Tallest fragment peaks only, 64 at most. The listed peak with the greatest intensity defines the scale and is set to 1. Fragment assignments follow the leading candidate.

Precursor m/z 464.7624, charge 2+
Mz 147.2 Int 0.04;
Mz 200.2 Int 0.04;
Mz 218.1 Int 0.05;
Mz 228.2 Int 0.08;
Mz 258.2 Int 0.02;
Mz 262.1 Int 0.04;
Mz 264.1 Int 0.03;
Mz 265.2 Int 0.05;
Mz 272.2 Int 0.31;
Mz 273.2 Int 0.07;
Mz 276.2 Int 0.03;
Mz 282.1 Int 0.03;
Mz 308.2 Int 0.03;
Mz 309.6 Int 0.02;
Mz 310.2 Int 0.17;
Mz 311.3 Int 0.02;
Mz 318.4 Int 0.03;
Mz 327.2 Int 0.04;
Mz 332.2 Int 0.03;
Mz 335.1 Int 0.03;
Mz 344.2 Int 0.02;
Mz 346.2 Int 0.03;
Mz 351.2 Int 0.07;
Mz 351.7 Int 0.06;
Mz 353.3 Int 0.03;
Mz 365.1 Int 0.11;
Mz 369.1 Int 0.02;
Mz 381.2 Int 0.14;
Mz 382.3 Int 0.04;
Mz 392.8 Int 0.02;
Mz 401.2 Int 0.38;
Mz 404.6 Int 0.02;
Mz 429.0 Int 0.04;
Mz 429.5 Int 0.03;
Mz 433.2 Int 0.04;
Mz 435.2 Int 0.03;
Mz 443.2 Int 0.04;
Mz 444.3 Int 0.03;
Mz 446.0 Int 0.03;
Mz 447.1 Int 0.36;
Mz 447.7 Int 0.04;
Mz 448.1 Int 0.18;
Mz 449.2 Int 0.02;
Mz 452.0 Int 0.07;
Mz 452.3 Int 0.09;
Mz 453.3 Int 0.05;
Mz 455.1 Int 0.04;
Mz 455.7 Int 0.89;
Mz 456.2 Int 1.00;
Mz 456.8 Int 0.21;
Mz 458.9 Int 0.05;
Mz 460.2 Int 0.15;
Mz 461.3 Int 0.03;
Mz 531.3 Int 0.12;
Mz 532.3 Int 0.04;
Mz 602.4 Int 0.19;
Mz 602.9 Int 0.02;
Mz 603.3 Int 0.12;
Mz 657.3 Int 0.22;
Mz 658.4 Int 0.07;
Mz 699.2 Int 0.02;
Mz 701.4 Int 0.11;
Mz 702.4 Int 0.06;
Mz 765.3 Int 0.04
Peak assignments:
y1	147.2
y2	218.1
b2	228.2
b3-NH3	310.2
b3	327.2
y3	346.2
b4-NH3	381.2
b4-NH3 isotope	382.3
y8++	401.2
b5-NH3	452.3
precursor-H2O++	456.2
y4	460.2
y4 isotope	461.3
y5	531.3
y5 isotope	532.3
y6	602.4
y7	701.4
y7 isotope	702.4
Rank 1: QVVAANQAK [very strong, 99%]
Calculated mass: 927.5138 Da | Error: -3.8 ppm | Bond coverage: 8 of 8 | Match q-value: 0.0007 | Protein's organism: Prymnesium parvum

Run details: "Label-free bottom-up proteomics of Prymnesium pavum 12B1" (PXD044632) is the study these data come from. The sample was taken from Prymnesium parvum. Sample details: strain: 12B1; material: lyophilized cell pellet; extract: tryptic peptides (urea/SDS lysate). Proteins were cut into peptides with trypsin. The measurements used Orbitrap Fusion as the mass spectrometer and CID for fragmentation. Expect fragment mass errors of up to 0.5 m/z.